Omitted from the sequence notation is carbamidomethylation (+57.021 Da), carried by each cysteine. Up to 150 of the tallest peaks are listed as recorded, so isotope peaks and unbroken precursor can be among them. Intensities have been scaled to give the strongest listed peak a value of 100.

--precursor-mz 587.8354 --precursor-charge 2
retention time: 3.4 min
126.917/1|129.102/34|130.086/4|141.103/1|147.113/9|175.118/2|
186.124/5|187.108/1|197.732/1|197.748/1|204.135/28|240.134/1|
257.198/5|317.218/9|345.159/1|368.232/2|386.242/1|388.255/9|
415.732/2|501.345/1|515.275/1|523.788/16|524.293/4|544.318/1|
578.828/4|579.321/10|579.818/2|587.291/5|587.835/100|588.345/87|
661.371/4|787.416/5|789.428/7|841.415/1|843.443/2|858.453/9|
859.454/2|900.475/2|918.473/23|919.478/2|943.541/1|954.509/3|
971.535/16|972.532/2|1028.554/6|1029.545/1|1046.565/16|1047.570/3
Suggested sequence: KKEQCIALGK
Certainty: 99%
Next best: n/a
Molecular formula: C50H91N15O15S
Theoretical neutral mass: 1173.6540 Da
Explained intensity: 77%
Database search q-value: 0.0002
Stretches of unproven order: none
Fragment matches:
587.84 parent++
129.10 y1-H2O
204.14 y2
918.47 y8
523.79 y9++
971.54 b8
1046.57 y9
579.32 parent-NH3++
147.11 y1
388.26 y4
858.45 b7
317.22 y3
789.43 y7
1028.55 b9
257.20 b2
186.12 y2-H2O
787.42 b6
578.83 parent-H2O++
130.09 y1-NH3
524.29 y9++ M+1
661.37 y6
954.51 b8-NH3
1047.57 y9 M+1
919.48 y8 M+1
368.23 b3-H2O
579.82 parent-NH3++ M+1
900.48 y8-H2O
972.53 b8 M+1
859.45 b7 M+1
515.28 y9-NH3++
943.54 a8
386.24 b3
501.35 y5
841.42 b7-NH3
187.11 y2-NH3
1029.55 y9-NH3
345.16 internal CIA

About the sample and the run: Digestion: trypsin. MS2 fragmentation method: HCD.